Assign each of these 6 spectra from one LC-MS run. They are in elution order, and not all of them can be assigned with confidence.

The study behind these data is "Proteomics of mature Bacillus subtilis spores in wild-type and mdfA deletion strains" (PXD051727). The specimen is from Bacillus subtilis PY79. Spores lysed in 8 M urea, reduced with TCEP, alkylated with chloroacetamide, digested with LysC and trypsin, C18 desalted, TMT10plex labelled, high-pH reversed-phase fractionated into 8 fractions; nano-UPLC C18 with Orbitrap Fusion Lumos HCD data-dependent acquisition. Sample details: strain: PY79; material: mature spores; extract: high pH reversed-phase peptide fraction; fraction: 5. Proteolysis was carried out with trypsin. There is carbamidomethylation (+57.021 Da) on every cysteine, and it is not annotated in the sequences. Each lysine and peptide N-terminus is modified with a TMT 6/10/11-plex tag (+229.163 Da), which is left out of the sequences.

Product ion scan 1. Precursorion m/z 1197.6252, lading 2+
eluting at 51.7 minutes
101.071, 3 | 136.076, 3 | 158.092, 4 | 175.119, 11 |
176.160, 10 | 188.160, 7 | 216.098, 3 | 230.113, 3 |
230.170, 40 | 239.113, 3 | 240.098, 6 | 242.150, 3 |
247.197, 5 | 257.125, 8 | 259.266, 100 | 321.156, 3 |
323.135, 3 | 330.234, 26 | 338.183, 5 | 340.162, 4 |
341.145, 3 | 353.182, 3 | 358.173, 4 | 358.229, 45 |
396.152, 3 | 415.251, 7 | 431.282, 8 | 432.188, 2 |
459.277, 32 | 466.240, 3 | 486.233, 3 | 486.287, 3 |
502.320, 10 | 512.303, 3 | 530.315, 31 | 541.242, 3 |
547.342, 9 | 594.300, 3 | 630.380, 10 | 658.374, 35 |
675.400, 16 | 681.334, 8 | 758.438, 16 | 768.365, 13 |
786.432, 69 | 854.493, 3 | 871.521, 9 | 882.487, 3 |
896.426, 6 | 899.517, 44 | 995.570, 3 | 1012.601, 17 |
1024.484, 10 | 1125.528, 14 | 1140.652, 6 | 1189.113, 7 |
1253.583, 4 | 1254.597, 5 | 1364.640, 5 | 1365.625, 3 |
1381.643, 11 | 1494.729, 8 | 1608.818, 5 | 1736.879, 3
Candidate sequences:
- QTAQQLIQQTQQSSQQYR isolated at M+1 (confidence 99%)
PTMs: only the fixed ones
Chemical formula: C97[13C]4H166N31[15N]O35
Theoretical neutral mass: 2392.2298 Da
Matched intensity: 73%
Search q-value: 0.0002
From protein: Uncharacterized protein YxeD (yxeD, P54943)
Labelled peaks:
101.071, 3 [imm(Q)] | 136.076, 3 [imm(Y)] | 158.092, 4 [y1-NH3] | 175.119, 11 [y1] |
176.160, 10 [unassigned] | 188.160, 7 [unassigned] | 216.098, 3 [int QS] | 230.113, 3 [int QT] |
230.170, 40 [whole tag] | 239.113, 3 [unassigned] | 240.098, 6 [unassigned] | 242.150, 3 [int QL] |
247.197, 5 [unassigned] | 257.125, 8 [int QQ] | 259.266, 100 [unassigned] | 321.156, 3 [y2-NH3] |
323.135, 3 [unassigned] | 330.234, 26 [a1] | 338.183, 5 [y2] | 340.162, 4 [int QQT-H2O] |
341.145, 3 [unassigned] | 353.182, 3 [unassigned] | 358.173, 4 [int QQT] | 358.229, 45 [b1] |
396.152, 3 [unassigned] | 415.251, 7 [unassigned] | 431.282, 8 [a2] | 432.188, 2 [unassigned] |
459.277, 32 [b2] | 466.240, 3 [y3] | 486.233, 3 [int QQTQ] | 486.287, 3 [unassigned] |
502.320, 10 [a3] | 512.303, 3 [b3-H2O] | 530.315, 31 [b3] | 541.242, 3 [unassigned] |
547.342, 9 [unassigned] | 594.300, 3 [y4] | 630.380, 10 [a4] | 658.374, 35 [b4] |
675.400, 16 [unassigned] | 681.334, 8 [y5] | 758.438, 16 [a5] | 768.365, 13 [y6] |
786.432, 69 [b5] | 854.493, 3 [unassigned] | 871.521, 9 [a6] | 882.487, 3 [b6-NH3] |
896.426, 6 [y7] | 899.517, 44 [b6] | 995.570, 3 [b7-NH3] | 1012.601, 17 [b7] |
1024.484, 10 [y8] | 1125.528, 14 [y9] | 1140.652, 6 [b8] | 1189.113, 7 [unassigned] |
1253.583, 4 [y10] | 1254.597, 5 [y10 isotope] | 1364.640, 5 [unassigned] | 1365.625, 3 [unassigned] |
1381.643, 11 [y11] | 1494.729, 8 [y12] | 1608.818, 5 [unassigned] | 1736.879, 3 [unassigned]

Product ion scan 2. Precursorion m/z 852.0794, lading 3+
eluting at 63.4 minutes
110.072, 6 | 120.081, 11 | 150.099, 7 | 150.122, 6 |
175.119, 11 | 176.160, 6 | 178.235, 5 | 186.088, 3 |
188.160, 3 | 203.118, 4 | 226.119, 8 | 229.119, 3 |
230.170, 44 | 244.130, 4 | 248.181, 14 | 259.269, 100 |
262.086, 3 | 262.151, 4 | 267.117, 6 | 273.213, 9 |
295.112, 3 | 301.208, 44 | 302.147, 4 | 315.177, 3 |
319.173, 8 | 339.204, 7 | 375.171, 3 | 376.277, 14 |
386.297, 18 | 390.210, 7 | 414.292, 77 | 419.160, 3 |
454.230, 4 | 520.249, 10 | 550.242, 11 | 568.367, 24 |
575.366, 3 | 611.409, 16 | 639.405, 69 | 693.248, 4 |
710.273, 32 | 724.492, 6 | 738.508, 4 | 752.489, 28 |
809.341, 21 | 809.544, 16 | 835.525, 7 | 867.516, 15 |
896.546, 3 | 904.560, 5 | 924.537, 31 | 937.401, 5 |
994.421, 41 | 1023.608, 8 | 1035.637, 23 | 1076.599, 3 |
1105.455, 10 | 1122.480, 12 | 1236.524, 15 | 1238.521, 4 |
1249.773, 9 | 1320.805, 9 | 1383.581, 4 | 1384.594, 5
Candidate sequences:
- AIPGALN(deam)GVM(ox)FNQGQVCCAGSR isolated at M+1 (confidence 90%)
PTMs: deamidation on N7 and oxidation on M10
Chemical formula: C103[13C]4H174N31[15N]O34S3
Theoretical neutral mass: 2552.2137 Da
Matched intensity: 70%
From protein: Putative aldehyde dehydrogenase DhaS (dhaS, O34660)
Labelled peaks:
110.072, 6 [unassigned] | 120.081, 11 [imm(F)] | 150.099, 7 [unassigned] | 150.122, 6 [unassigned] |
175.119, 11 [y1] | 176.160, 6 [unassigned] | 178.235, 5 [unassigned] | 186.088, 3 [int QG] |
188.160, 3 [unassigned] | 203.118, 4 [unassigned] | 226.119, 8 [int PGA] | 229.119, 3 [int LN(deam)] |
230.170, 44 [whole tag] | 244.130, 4 [unassigned] | 248.181, 14 [unassigned] | 259.269, 100 [unassigned] |
262.086, 3 [unassigned] | 262.151, 4 [y2] | 267.117, 6 [int M(ox)F-CO] | 273.213, 9 [a1] |
295.112, 3 [int M(ox)F] | 301.208, 44 [b1] | 302.147, 4 [y3-NH3] | 315.177, 3 [unassigned] |
319.173, 8 [y3] | 339.204, 7 [int IPGA] | 375.171, 3 [unassigned] | 376.277, 14 [unassigned] |
386.297, 18 [a2] | 390.210, 7 [y4] | 414.292, 77 [b2] | 419.160, 3 [int N(deam)GVM(ox)] |
454.230, 4 [int PGALN(deam)] | 520.249, 10 [unassigned] | 550.242, 11 [y5] | 568.367, 24 [b4] |
575.366, 3 [unassigned] | 611.409, 16 [a5] | 639.405, 69 [b5] | 693.248, 4 [y6-NH3] |
710.273, 32 [y6] | 724.492, 6 [a6] | 738.508, 4 [unassigned] | 752.489, 28 [b6] |
809.341, 21 [y7] | 809.544, 16 [unassigned] | 835.525, 7 [unassigned] | 867.516, 15 [b7] |
896.546, 3 [a8] | 904.560, 5 [unassigned] | 924.537, 31 [b8] | 937.401, 5 [y8] |
994.421, 41 [y9] | 1023.608, 8 [b9] | 1035.637, 23 [unassigned] | 1076.599, 3 [unassigned] |
1105.455, 10 [y10-NH3] | 1122.480, 12 [y10] | 1236.524, 15 [y11] | 1238.521, 4 [unassigned] |
1249.773, 9 [unassigned] | 1320.805, 9 [unassigned] | 1383.581, 4 [y12] | 1384.594, 5 [y12 isotope]

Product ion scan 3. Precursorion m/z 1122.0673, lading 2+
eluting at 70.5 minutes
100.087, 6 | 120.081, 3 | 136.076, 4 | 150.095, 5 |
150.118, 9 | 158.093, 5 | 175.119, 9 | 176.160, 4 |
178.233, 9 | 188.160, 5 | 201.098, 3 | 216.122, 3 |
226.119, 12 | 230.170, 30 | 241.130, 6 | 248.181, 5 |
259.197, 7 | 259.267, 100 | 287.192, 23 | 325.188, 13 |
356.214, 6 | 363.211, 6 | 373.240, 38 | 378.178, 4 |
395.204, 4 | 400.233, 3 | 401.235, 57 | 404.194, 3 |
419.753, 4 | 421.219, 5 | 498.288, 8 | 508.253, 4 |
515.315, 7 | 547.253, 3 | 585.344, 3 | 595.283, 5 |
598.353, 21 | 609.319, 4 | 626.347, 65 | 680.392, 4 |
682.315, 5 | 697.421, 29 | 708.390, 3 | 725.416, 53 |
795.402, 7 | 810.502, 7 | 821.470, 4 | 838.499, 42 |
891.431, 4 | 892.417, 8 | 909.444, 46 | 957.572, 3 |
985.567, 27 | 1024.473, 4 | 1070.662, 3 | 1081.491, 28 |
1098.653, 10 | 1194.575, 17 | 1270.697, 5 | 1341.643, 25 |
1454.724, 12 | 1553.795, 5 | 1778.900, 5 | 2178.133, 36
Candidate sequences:
- GNPQVIFIGN(deam)NISSSYM(ox)R (confidence 85%)
PTMs: deamidation on N10 and oxidation on M17
Chemical formula: C95[13C]4H156N25[15N]O31S
Theoretical neutral mass: 2242.1255 Da
Matched intensity: 73%
From protein: Glucose-6-phosphate isomerase (pgi, P80860)
Labelled peaks:
100.087, 6 [unassigned] | 120.081, 3 [imm(F)] | 136.076, 4 [imm(Y)] | 150.095, 5 [unassigned] |
150.118, 9 [unassigned] | 158.093, 5 [y1-NH3] | 175.119, 9 [y1] | 176.160, 4 [unassigned] |
178.233, 9 [unassigned] | 188.160, 5 [unassigned] | 201.098, 3 [unassigned] | 216.122, 3 [unassigned] |
226.119, 12 [int PQ] | 230.170, 30 [whole tag] | 241.130, 6 [unassigned] | 248.181, 5 [unassigned] |
259.197, 7 [a1] | 259.267, 100 [unassigned] | 287.192, 23 [b1] | 325.188, 13 [int PQV] |
356.214, 6 [unassigned] | 363.211, 6 [unassigned] | 373.240, 38 [a2] | 378.178, 4 [unassigned] |
395.204, 4 [unassigned] | 400.233, 3 [unassigned] | 401.235, 57 [b2] | 404.194, 3 [unassigned] |
419.753, 4 [unassigned] | 421.219, 5 [y3-CH4SO] | 498.288, 8 [b3] | 508.253, 4 [y4-CH4SO] |
515.315, 7 [unassigned] | 547.253, 3 [unassigned] | 585.344, 3 [int PQVIF] | 595.283, 5 [y5-CH4SO] |
598.353, 21 [a4] | 609.319, 4 [b4-NH3] | 626.347, 65 [b4] | 680.392, 4 [unassigned] |
682.315, 5 [y6-CH4SO] | 697.421, 29 [a5] | 708.390, 3 [b5-NH3] | 725.416, 53 [b5] |
795.402, 7 [y7-CH4SO] | 810.502, 7 [a6] | 821.470, 4 [b6-NH3] | 838.499, 42 [b6] |
891.431, 4 [unassigned] | 892.417, 8 [unassigned] | 909.444, 46 [y8-CH4SO] | 957.572, 3 [a7] |
985.567, 27 [b7] | 1024.473, 4 [y9-CH4SO] | 1070.662, 3 [a8] | 1081.491, 28 [y10-CH4SO] |
1098.653, 10 [b8] | 1194.575, 17 [y11-CH4SO] | 1270.697, 5 [b10] | 1341.643, 25 [y12-CH4SO] |
1454.724, 12 [y13-CH4SO] | 1553.795, 5 [y14-CH4SO] | 1778.900, 5 [y16-CH4SO] | 2178.133, 36 [unassigned]

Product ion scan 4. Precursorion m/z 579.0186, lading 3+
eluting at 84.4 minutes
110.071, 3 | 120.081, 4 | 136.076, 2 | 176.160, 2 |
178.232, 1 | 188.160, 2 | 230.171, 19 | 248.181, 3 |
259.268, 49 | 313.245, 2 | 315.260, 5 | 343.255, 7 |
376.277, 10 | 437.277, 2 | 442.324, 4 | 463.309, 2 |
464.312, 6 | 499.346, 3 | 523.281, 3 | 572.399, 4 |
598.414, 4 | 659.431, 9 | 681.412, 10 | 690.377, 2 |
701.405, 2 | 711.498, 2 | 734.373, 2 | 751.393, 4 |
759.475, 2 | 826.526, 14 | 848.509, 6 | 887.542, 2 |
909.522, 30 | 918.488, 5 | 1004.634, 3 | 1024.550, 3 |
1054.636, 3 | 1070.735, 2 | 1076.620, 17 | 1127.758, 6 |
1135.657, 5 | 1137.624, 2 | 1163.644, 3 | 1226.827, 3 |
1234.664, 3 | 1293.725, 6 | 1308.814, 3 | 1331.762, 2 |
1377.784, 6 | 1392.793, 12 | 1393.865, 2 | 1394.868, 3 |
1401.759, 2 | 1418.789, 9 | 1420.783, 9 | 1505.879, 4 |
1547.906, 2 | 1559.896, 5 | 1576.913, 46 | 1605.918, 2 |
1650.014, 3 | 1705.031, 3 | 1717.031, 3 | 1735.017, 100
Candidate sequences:
- IVGVLDIDSPVK + a sodium ion in place of a proton (+21.982 Da) (site open) (confidence 90%)
From protein: Protein YtsP (ytsP, O34553)
Labelled peaks:
110.071, 3 [unassigned] | 120.081, 4 [unassigned] | 136.076, 2 [unassigned] | 176.160, 2 [unassigned] |
178.232, 1 [unassigned] | 188.160, 2 [unassigned] | 230.171, 19 [whole tag] | 248.181, 3 [unassigned] |
259.268, 49 [unassigned] | 313.245, 2 [unassigned] | 315.260, 5 [a1] | 343.255, 7 [b1] |
376.277, 10 [y1] | 437.277, 2 [unassigned] | 442.324, 4 [b2] | 463.309, 2 [unassigned] |
464.312, 6 [unassigned] | 499.346, 3 [b3] | 523.281, 3 [unassigned] | 572.399, 4 [y3] |
598.414, 4 [b4] | 659.431, 9 [y4] | 681.412, 10 [unassigned] | 690.377, 2 [unassigned] |
701.405, 2 [unassigned] | 711.498, 2 [b5] | 734.373, 2 [unassigned] | 751.393, 4 [unassigned] |
759.475, 2 [unassigned] | 826.526, 14 [b6] | 848.509, 6 [unassigned] | 887.542, 2 [unassigned] |
909.522, 30 [y6] | 918.488, 5 [unassigned] | 1004.634, 3 [unassigned] | 1024.550, 3 [y7] |
1054.636, 3 [unassigned] | 1070.735, 2 [unassigned] | 1076.620, 17 [b8] | 1127.758, 6 [unassigned] |
1135.657, 5 [a9] | 1137.624, 2 [unassigned] | 1163.644, 3 [b9] | 1226.827, 3 [unassigned] |
1234.664, 3 [unassigned] | 1293.725, 6 [y10] | 1308.814, 3 [unassigned] | 1331.762, 2 [unassigned] |
1377.784, 6 [unassigned] | 1392.793, 12 [y11] | 1393.865, 2 [unassigned] | 1394.868, 3 [unassigned] |
1401.759, 2 [unassigned] | 1418.789, 9 [unassigned] | 1420.783, 9 [unassigned] | 1505.879, 4 [unassigned] |
1547.906, 2 [unassigned] | 1559.896, 5 [unassigned] | 1576.913, 46 [unassigned] | 1605.918, 2 [unassigned] |
1650.014, 3 [unassigned] | 1705.031, 3 [unassigned] | 1717.031, 3 [unassigned] | 1735.017, 100 [unassigned]

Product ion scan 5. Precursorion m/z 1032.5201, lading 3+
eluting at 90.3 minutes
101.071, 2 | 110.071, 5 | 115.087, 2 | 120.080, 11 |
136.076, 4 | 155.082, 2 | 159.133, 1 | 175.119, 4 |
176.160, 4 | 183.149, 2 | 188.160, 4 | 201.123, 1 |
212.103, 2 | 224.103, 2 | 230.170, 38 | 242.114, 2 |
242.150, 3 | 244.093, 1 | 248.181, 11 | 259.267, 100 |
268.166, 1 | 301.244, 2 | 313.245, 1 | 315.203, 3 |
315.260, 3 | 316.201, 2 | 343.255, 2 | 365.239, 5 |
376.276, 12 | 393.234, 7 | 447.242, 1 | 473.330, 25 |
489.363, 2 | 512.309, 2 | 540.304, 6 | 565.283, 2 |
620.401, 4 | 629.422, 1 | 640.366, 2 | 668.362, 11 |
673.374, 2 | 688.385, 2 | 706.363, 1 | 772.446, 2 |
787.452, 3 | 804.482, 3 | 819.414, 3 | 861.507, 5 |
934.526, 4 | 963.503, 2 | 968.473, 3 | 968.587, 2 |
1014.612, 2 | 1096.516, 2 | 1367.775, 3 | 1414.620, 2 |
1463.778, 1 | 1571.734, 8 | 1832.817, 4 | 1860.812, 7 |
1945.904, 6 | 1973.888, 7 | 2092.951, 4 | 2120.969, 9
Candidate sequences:
- YFQPESDRFGDECLFIGPSFPK isolated at M+1 (confidence 99%)
PTMs: only the fixed ones
Chemical formula: C138[13C]8H210N30[15N]2O40S
Theoretical neutral mass: 3093.5312 Da
Matched intensity: 49%
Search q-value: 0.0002
From protein: Uncharacterized UDP-glucosyltransferase YdhE (ydhE, O05496)
Labelled peaks:
101.071, 2 [imm(Q)] | 110.071, 5 [unassigned] | 115.087, 2 [unassigned] | 120.080, 11 [imm(F)] |
136.076, 4 [imm(Y)] | 155.082, 2 [unassigned] | 159.133, 1 [unassigned] | 175.119, 4 [unassigned] |
176.160, 4 [unassigned] | 183.149, 2 [unassigned] | 188.160, 4 [unassigned] | 201.123, 1 [unassigned] |
212.103, 2 [unassigned] | 224.103, 2 [int GPS-H2O] | 230.170, 38 [whole tag] | 242.114, 2 [int GPS] |
242.150, 3 [unassigned] | 244.093, 1 [unassigned] | 248.181, 11 [unassigned] | 259.267, 100 [unassigned] |
268.166, 1 [int IGP] | 301.244, 2 [unassigned] | 313.245, 1 [unassigned] | 315.203, 3 [unassigned] |
315.260, 3 [unassigned] | 316.201, 2 [unassigned] | 343.255, 2 [unassigned] | 365.239, 5 [a1] |
376.276, 12 [y1] | 393.234, 7 [b1] | 447.242, 1 [unassigned] | 473.330, 25 [y2] |
489.363, 2 [unassigned] | 512.309, 2 [a2] | 540.304, 6 [b2] | 565.283, 2 [unassigned] |
620.401, 4 [y3] | 629.422, 1 [unassigned] | 640.366, 2 [a3] | 668.362, 11 [b3] |
673.374, 2 [unassigned] | 688.385, 2 [unassigned] | 706.363, 1 [unassigned] | 772.446, 2 [unassigned] |
787.452, 3 [y5-NH3] | 804.482, 3 [y5] | 819.414, 3 [unassigned] | 861.507, 5 [y6] |
934.526, 4 [unassigned] | 963.503, 2 [unassigned] | 968.473, 3 [unassigned] | 968.587, 2 [unassigned] |
1014.612, 2 [unassigned] | 1096.516, 2 [b7] | 1367.775, 3 [unassigned] | 1414.620, 2 [unassigned] |
1463.778, 1 [unassigned] | 1571.734, 8 [b11] | 1832.817, 4 [a13] | 1860.812, 7 [b13] |
1945.904, 6 [a14] | 1973.888, 7 [b14] | 2092.951, 4 [unassigned] | 2120.969, 9 [b15]

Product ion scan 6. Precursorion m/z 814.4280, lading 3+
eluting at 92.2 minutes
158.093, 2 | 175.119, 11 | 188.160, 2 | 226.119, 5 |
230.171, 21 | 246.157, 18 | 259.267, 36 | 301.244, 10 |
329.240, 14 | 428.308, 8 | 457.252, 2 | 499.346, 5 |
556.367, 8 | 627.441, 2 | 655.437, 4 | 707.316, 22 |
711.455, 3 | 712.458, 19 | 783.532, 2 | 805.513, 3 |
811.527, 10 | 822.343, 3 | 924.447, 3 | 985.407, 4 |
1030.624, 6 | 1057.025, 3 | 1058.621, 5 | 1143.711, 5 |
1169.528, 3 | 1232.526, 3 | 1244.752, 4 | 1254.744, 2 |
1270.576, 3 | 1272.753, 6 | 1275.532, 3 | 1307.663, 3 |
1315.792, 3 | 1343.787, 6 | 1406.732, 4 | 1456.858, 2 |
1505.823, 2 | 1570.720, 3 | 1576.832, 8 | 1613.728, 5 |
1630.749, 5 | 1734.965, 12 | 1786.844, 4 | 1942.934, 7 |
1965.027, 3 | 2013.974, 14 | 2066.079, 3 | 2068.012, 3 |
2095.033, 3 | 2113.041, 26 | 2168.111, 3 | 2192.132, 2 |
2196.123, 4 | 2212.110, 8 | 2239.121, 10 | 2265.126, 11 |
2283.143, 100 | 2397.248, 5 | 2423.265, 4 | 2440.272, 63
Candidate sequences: no reliable match